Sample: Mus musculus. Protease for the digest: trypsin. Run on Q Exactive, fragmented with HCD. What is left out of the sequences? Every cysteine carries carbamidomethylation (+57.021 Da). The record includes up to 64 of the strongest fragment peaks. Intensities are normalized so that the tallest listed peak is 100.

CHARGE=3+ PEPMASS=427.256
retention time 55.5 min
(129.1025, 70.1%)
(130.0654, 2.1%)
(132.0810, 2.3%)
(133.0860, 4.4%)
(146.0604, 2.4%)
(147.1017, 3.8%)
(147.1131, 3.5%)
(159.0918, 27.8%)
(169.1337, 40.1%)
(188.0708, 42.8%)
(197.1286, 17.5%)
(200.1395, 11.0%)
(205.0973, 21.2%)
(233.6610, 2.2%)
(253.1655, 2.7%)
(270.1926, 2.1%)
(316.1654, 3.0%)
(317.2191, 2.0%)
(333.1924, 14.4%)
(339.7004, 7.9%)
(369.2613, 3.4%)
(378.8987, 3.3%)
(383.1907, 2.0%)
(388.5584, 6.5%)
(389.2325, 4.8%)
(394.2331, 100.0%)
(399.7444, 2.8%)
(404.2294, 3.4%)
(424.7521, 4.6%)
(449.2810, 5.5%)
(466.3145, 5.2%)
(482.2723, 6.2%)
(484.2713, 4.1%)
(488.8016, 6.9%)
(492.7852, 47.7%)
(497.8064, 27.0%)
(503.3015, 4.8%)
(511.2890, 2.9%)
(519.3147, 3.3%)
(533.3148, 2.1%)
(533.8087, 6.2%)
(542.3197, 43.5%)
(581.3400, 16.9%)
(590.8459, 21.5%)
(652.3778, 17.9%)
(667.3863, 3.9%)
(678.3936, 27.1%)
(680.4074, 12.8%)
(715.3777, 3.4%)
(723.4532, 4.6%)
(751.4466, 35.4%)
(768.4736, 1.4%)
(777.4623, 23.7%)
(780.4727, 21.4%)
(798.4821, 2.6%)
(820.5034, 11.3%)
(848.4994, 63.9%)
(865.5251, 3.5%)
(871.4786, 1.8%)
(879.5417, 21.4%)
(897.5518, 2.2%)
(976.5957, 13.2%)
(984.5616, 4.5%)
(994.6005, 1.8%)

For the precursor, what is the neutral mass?
1278.746 Da, obtained as 3 × (m/z − 1.00728).

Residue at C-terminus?
Tryptophan (W)

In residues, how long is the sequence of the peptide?
The peptide is 11 residues long.

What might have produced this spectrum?
VPVIRPDVAKW - 0.99

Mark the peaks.
159.0918 immonium W; 169.1337 a2; 197.1286 b2; 205.0973 y1; 316.1654 y2-NH3; 333.1924 y2; 369.2613 internal VIR; 383.1907 internal PDVA; 389.2325 b7++; 394.2331 y10+++; 404.2294 y3; 466.3145 internal PVIR; 482.2723 internal IRPD; 484.2713 y8-NH3++; 492.7852 y8++; 503.3015 y4; 511.2890 internal PDVAK; 533.3148 y9-H2O++; 533.8087 y9-NH3++; 542.3197 y9++; 590.8459 y10++; 678.3936 internal PVIRPD; 715.3777 y6; 777.4623 b7; 871.4786 y7; 984.5616 y8